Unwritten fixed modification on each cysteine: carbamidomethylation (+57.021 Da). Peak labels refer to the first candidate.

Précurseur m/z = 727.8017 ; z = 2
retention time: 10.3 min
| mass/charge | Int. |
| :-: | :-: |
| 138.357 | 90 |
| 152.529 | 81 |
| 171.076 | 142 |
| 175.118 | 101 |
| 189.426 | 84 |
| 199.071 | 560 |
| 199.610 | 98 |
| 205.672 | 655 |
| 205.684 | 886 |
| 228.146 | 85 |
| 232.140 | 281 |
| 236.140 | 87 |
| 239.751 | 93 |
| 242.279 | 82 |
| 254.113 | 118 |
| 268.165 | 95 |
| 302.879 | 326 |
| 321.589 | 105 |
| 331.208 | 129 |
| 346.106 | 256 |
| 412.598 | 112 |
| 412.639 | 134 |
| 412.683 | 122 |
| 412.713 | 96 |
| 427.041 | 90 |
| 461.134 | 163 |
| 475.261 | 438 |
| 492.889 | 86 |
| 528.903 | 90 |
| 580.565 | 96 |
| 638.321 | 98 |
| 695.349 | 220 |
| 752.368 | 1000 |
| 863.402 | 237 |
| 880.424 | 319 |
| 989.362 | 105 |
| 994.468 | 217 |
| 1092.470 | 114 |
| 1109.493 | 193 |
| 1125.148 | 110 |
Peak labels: y1 +R (175.118), y2 +G (232.140), y3 +V (331.208), y5 +GS (475.261), y6 +Y (638.321), y7 +G (695.349), y8 +G (752.368), y9 +Q (880.424), y10 +N (994.468), y11 +D (1109.493), b2 +(+26)-DG (199.071), b3 +M(ox) (346.106), b4 +D (461.134), y9-17 (863.402), y11-17 (1092.470), a2 (171.076)
Match: (+26)-DGM(ox)DNQGGYGSVGR [probable, 90%]
Modifications: an acetaldehyde adduct on the N-terminus and oxidation on M3 | Theoretical neutral mass: 1453.5892 Da | Protein: Heterogeneous nuclear ribonucleoprotein H3 (Hnrnph3, D3Z3N4) | Residues: 288-301 | Observed mass: 1453.589 Da

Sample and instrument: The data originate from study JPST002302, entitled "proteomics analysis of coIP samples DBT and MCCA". The origin of the sample is Mus musculus. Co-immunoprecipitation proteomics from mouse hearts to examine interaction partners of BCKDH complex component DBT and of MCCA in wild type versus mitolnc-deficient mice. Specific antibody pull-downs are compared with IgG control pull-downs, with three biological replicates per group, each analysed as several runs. Experimental condition: genotype: wild type; treatment: IgG control pull-down. The peptides result from digestion with trypsin. Run on Q Exactive, fragmented with HCD.